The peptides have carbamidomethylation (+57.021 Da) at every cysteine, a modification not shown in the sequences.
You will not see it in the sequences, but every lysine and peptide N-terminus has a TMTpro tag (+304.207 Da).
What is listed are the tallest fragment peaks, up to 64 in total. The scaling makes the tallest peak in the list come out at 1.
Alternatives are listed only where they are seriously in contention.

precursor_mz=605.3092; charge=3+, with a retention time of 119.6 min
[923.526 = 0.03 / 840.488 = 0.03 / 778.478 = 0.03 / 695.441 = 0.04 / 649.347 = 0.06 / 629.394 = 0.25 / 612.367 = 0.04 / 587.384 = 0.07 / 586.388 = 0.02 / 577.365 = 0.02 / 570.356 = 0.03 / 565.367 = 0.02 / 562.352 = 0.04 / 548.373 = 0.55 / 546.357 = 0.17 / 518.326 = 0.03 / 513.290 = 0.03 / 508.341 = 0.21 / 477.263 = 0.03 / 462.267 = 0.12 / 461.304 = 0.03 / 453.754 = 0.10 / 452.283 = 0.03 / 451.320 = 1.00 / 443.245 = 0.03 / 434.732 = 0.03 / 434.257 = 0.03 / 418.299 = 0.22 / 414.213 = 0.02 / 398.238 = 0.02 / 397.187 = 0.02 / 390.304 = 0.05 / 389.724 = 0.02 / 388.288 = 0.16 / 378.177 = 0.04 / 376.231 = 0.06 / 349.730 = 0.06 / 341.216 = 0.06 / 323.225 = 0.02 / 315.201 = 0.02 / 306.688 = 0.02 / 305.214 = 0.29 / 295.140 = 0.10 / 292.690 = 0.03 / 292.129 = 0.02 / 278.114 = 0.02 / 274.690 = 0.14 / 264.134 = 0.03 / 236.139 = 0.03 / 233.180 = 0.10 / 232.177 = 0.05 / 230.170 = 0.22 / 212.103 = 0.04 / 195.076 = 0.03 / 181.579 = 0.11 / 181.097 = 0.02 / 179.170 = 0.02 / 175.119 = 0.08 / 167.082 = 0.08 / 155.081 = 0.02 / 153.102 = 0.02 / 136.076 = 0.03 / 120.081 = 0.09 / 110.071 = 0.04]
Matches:
1) LQT[Phospho]PNT[Phospho]FPK (confident, 99%)
Modified residues: phosphorylation on T3 and phosphorylation on T6 | Calculated monoisotopic mass: 1812.9073 Da | Precursor mass error: -0.9 ppm | Matched intensity: 53% | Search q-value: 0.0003 | Observed mass: 1812.906 Da | Order not shown by the fragments: T3-T6
Labelled peaks:
[923.526 = 0.03 "unassigned" / 840.488 = 0.03 "b5-H3PO4" / 778.478 = 0.03 "y4-H3PO4" / 695.441 = 0.04 "y3" / 649.347 = 0.06 "unassigned" / 629.394 = 0.25 "b3-H3PO4" / 612.367 = 0.04 "unassigned" / 587.384 = 0.07 "unassigned" / 586.388 = 0.02 "unassigned" / 577.365 = 0.02 "unassigned" / 570.356 = 0.03 "unassigned" / 565.367 = 0.02 "unassigned" / 562.352 = 0.04 "unassigned" / 548.373 = 0.55 "y2" / 546.357 = 0.17 "b2" / 518.326 = 0.03 "unassigned" / 513.290 = 0.03 "unassigned" / 508.341 = 0.21 "unassigned" / 477.263 = 0.03 "unassigned" / 462.267 = 0.12 "unassigned" / 461.304 = 0.03 "unassigned" / 453.754 = 0.10 "unassigned" / 452.283 = 0.03 "unassigned" / 451.320 = 1.00 "y1" / 443.245 = 0.03 "unassigned" / 434.732 = 0.03 "unassigned" / 434.257 = 0.03 "unassigned" / 418.299 = 0.22 "b1" / 414.213 = 0.02 "unassigned" / 398.238 = 0.02 "unassigned" / 397.187 = 0.02 "unassigned" / 390.304 = 0.05 "a1" / 389.724 = 0.02 "unassigned" / 388.288 = 0.16 "unassigned" / 378.177 = 0.04 "unassigned" / 376.231 = 0.06 "unassigned" / 349.730 = 0.06 "unassigned" / 341.216 = 0.06 "unassigned" / 323.225 = 0.02 "unassigned" / 315.201 = 0.02 "unassigned" / 306.688 = 0.02 "unassigned" / 305.214 = 0.29 "intact tag" / 295.140 = 0.10 "unassigned" / 292.690 = 0.03 "unassigned" / 292.129 = 0.02 "unassigned" / 278.114 = 0.02 "unassigned" / 274.690 = 0.14 "y2++" / 264.134 = 0.03 "unassigned" / 236.139 = 0.03 "unassigned" / 233.180 = 0.10 "unassigned" / 232.177 = 0.05 "unassigned" / 230.170 = 0.22 "unassigned" / 212.103 = 0.04 "PN internal" / 195.076 = 0.03 "unassigned" / 181.579 = 0.11 "unassigned" / 181.097 = 0.02 "unassigned" / 179.170 = 0.02 "unassigned" / 175.119 = 0.08 "unassigned" / 167.082 = 0.08 "unassigned" / 155.081 = 0.02 "unassigned" / 153.102 = 0.02 "unassigned" / 136.076 = 0.03 "unassigned" / 120.081 = 0.09 "immonium F" / 110.071 = 0.04 "unassigned"]

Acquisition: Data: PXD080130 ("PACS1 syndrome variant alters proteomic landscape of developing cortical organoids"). This sample is of Homo sapiens origin. Proteins were proteolysed with trypsin. Mass spectrometer: Orbitrap Fusion Lumos. Fragmentation method: HCD.